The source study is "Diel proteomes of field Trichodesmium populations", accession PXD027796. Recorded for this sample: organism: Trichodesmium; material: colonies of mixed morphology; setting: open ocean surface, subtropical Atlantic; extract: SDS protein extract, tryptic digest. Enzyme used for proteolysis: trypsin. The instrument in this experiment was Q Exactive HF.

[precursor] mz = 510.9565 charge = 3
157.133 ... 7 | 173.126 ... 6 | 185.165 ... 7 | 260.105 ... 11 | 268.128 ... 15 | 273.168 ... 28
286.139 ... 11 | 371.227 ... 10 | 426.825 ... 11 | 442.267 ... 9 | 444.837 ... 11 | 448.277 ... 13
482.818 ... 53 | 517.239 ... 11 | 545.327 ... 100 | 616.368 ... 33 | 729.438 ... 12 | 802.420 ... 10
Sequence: MQKEITALAPSTIK
Match confidence: tentative
Other candidates: MQKEITALAPSTLK, tentative
Precursor neutral mass: 1529.848 Da
Peak labels (top candidate):
ion	m/z
b2	260.105
int(PST-18)	268.128
y5^2	273.168
int(PST)	286.139
int(KEI)	371.227
y9-18^2	442.267
y4	448.277
b4	517.239
y5	545.327
y6	616.368
y7	729.438
b7	802.420